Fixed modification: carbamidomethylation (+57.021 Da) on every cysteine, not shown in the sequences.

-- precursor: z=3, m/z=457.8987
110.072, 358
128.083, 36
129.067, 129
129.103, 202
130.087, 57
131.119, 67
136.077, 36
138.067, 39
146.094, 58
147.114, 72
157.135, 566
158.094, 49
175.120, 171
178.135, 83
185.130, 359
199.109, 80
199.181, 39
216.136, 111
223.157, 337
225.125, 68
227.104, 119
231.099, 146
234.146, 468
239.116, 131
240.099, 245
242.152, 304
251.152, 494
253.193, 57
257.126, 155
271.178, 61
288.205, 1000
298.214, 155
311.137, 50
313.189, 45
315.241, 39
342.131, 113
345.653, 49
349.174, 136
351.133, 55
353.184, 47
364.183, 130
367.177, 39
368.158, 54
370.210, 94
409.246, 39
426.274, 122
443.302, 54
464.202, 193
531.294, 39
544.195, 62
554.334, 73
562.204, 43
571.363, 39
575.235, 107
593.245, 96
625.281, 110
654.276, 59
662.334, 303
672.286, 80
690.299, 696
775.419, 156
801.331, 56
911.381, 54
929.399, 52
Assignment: ALLQQQPEDDSK - 0.99
Modified residues: none
Formula: C57H94N16O23
From protein: Signal recognition particle subunit SRP68 (SRP68, Q9UHB9)
Residues: 405-416
Matched peaks: 147.114 is y1 +K, 234.146 is y2 +S, 349.174 is y3 +D, 464.202 is y4 +D, 593.245 is y5 +E, 690.299 is y6 +P, 345.653 is y6^2, 185.130 is b2 +AL, 298.214 is b3 +L, 426.274 is b4 +Q, 554.334 is b5 +Q, 129.103 is y1-H2O, 130.087 is y1-NH3, 216.136 is y2-H2O, 575.235 is y5-H2O, 672.286 is y6-H2O, 801.331 is y7-NH3, 929.399 is y8-NH3, 409.246 is b4-NH3, 157.135 is a2, 342.131 is internal PED, 370.210 is internal LQQ, 544.195 is internal PEDDS

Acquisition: Sample species: Homo sapiens. The proteins had been digested by trypsin. Fragmentation | HCD.